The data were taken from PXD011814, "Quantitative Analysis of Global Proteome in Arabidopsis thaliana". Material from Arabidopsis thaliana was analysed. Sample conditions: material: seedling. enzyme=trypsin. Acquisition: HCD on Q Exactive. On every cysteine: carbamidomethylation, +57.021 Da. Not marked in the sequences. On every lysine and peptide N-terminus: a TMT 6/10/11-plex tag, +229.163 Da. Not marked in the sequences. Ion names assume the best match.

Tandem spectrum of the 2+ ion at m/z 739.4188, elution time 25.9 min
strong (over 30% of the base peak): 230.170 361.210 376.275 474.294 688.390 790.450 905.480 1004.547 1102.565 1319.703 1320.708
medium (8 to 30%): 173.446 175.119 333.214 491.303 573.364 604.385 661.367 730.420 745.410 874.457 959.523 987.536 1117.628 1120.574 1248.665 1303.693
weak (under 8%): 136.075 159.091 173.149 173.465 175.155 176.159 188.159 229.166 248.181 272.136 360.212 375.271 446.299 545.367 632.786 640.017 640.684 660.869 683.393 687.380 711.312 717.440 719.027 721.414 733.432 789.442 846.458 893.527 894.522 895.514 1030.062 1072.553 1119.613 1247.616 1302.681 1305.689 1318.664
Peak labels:
  376.275 y_1 +K
  491.303 y_2 +D
  604.385 y_3 +I
  733.432 y_4 +E
  790.450 y_5 +G
  905.480 y_6 +D
  1004.547 y_7 +V
  1117.628 y_8 +L
  361.210 b_1 +M
  474.294 b_2 +L
  573.364 b_3 +V
  688.390 b_4 +D
  745.410 b_5 +G
  874.457 b_6 +E
  987.536 b_7 +I
  1102.565 b_8 +D
  333.214 a_1
  446.299 a_2
  545.367 a_3
  846.458 a_6
  730.420 precursor-18^2+
  230.170 tag ion
Possible peptides: {"MLVDGEIDK": "99%"}
Elemental formula: C59[13C]8H114N12[15N]2O20S | Precursor mass error: -2.2 ppm | Bond coverage: 8 of 8 | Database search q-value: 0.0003 | Observed mass: 1476.823 Da